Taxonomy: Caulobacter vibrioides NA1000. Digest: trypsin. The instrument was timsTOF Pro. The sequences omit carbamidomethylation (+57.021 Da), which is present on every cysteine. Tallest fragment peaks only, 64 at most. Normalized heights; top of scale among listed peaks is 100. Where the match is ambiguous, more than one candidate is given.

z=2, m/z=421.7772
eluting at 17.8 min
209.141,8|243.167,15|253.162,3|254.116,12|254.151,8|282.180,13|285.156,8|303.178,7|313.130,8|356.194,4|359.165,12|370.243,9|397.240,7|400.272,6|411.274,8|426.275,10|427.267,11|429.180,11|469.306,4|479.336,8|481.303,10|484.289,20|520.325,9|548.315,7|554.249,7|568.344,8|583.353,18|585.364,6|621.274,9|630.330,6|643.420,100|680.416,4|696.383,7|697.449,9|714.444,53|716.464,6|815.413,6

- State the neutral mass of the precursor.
  841.540 Da, calculated as (m/z − 1.00728) × 2.

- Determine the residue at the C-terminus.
  Lysine (K).

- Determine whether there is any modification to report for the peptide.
  No modifications to list.

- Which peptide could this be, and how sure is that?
  KAAGVGVLK (near certain, 99%)

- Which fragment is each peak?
  y_2-NH3 243.167, b_3-H2O 253.162, b_3-NH3 254.151, internal AGVG 285.156, b_5 427.267, b_6 484.289, b_7 583.353, y_7 643.420, y_8 714.444

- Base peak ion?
  The ion y_7 accounts for m/z 643.420: the last 7 residues (AGVGVLK), charge 1+.

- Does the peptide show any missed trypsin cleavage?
  The chain stayed uncut after K1, which makes 1.

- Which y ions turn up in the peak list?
  y7 and y8.